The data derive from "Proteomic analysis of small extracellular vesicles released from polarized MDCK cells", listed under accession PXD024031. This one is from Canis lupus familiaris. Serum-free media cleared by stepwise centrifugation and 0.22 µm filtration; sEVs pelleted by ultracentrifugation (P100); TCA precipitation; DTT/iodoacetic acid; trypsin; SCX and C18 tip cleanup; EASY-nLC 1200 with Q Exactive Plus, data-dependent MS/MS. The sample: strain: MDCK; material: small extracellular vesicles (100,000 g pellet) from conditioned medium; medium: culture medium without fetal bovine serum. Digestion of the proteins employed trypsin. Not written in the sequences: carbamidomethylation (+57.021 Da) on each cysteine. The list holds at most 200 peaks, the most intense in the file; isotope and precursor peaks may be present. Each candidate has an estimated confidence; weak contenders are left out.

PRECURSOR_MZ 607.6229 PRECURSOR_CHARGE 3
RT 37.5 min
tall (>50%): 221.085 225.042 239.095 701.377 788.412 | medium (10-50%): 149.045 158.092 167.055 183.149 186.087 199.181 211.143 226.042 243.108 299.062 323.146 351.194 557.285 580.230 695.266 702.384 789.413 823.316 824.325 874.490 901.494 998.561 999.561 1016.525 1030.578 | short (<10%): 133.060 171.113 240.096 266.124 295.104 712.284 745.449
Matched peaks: {"701.377": "y6", "788.412": "y7", "823.316": "b7", "702.384": "y6 M+1", "998.561": "y9", "695.266": "b6", "789.413": "y7 M+1", "901.494": "y8", "824.325": "b7 M+1", "351.194": "y6^2", "158.092": "y1-NH3", "580.230": "b5", "999.561": "y9 M+1", "323.146": "b3", "266.124": "b2"}
Call: HQGPCDQPLSPCLGVR (99%)
Measured neutral mass: 1819.847 Da | Residues the ladder does not order: H1-Q2, P4-C5, P11-R16